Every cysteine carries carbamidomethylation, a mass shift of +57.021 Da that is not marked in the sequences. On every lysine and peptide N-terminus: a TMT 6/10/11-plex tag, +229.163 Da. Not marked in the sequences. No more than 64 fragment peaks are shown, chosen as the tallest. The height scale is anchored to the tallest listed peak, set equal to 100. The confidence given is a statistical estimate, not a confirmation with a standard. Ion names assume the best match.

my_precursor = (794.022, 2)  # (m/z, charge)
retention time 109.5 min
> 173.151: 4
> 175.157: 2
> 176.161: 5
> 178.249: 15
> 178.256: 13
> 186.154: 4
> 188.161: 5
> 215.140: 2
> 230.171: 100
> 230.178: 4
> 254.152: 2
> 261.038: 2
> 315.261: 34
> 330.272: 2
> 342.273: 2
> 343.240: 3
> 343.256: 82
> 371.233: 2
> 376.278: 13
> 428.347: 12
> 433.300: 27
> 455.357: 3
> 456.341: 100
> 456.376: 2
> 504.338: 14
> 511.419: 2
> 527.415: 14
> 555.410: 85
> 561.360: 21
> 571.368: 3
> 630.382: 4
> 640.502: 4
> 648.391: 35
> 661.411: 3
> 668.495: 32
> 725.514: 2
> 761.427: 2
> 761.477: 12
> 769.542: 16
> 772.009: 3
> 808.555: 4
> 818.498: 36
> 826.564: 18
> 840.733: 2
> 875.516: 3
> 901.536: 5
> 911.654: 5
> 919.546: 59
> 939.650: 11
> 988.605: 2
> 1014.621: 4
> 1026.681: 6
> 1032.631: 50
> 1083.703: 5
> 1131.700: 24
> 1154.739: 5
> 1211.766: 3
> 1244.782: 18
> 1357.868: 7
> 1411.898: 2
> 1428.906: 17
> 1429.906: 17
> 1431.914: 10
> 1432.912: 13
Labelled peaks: 376.278 y1, 433.300 y2, 504.338 y3, 561.360 y4, 648.391 y5, 761.477 y6, 818.498 y7, 919.546 y8, 1032.631 y9, 1131.700 y10, 1244.782 y11, 343.256 b1, 456.341 b2, 555.410 b3, 668.495 b4, 769.542 b5, 826.564 b6, 939.650 b7, 1026.681 b8, 1083.703 b9, 1154.739 b10, 1211.766 b11, 630.382 y5-H2O, 901.536 y8-H2O, 1014.621 y9-H2O, 808.555 b6-H2O, 315.261 a1, 428.347 a2, 527.415 a3, 640.502 a4, 911.654 a7, 215.140 int. IT, 371.233 int. VITG, 230.171 whole tag
Sequence: LLVITGLSGAGK [0.99]
Modifications: only the fixed ones
Elemental formula: C67[13C]8H133N15[15N]2O19
Calculated monoisotopic mass: 1586.0173 Da
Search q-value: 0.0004
Species: Desulfitobacterium hafniense
Residues the ladder does not order: none

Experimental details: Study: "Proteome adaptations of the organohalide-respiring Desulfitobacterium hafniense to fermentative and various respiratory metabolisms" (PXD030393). Derived from Desulfitobacterium hafniense DCB-2. Enzyme used for proteolysis: trypsin. The mass spectrometer used was Orbitrap Fusion Lumos, with HCD as the fragmentation method.